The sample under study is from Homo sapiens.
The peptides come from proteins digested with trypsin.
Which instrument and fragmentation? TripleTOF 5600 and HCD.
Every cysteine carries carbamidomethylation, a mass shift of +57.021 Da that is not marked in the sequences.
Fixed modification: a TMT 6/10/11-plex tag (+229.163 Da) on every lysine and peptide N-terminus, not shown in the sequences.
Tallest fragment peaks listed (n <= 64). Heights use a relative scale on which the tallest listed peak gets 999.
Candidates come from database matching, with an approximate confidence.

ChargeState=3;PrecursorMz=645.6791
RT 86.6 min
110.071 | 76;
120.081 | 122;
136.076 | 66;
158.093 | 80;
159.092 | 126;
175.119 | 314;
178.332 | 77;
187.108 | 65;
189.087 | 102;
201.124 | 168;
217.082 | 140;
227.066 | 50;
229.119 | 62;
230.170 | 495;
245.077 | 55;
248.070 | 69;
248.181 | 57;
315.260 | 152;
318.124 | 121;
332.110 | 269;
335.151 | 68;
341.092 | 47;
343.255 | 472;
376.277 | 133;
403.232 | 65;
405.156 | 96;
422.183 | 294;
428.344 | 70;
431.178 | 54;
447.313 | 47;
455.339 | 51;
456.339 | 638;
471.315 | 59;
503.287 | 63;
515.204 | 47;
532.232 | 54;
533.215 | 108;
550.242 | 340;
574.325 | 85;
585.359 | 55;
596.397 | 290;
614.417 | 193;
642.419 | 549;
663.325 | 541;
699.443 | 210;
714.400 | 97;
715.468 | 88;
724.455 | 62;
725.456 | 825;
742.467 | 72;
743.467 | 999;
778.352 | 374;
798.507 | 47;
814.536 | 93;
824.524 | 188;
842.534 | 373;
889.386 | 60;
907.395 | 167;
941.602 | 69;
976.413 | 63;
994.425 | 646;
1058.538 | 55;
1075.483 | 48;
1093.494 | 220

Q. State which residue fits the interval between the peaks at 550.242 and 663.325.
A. The observed gap, 113.083, agrees with the residue mass of leucine or isoleucine (L/I), 113.084.

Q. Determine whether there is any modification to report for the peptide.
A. No reportable modification.

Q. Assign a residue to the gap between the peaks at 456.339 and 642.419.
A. The step is 186.080; tryptophan (W) has residue mass 186.079 and matches it.

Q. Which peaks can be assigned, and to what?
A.
- 158.09: y1-NH3
- 159.09: Imm-W
- 175.12: y1
- 187.11: VS internal
- 189.09: SE-CO internal
- 201.12: TV internal
- 217.08: SE internal
- 227.07: ED-H2O internal
- 229.12: DI internal
- 230.17: intact tag
- 245.08: ED internal
- 248.07: SC internal
- 315.26: a1
- 318.12: y2-NH3
- 332.11: SED internal
- 335.15: y2
- 343.26: b1
- 405.16: y3-NH3
- 422.18: y3
- 428.34: a2
- 431.18: VSED internal
- 456.34: b2
- 532.23: y4-H2O
- 533.22: y4-NH3
- 550.24: y4
- 642.42: b3
- 663.33: y5
- 715.47: a4
- 725.46: b4-H2O
- 743.47: b4
- 778.35: y6
- 814.54: a5
- 824.52: b5-H2O
- 842.53: b5
- 889.39: y7-H2O
- 907.40: y7
- 941.60: b6
- 976.41: y8-H2O
- 994.43: y8
- 1075.48: y9-H2O
- 1093.49: y9

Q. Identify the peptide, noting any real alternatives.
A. LLWTVVSEDIQSCR
Probability correct: 99%
Could also be: none close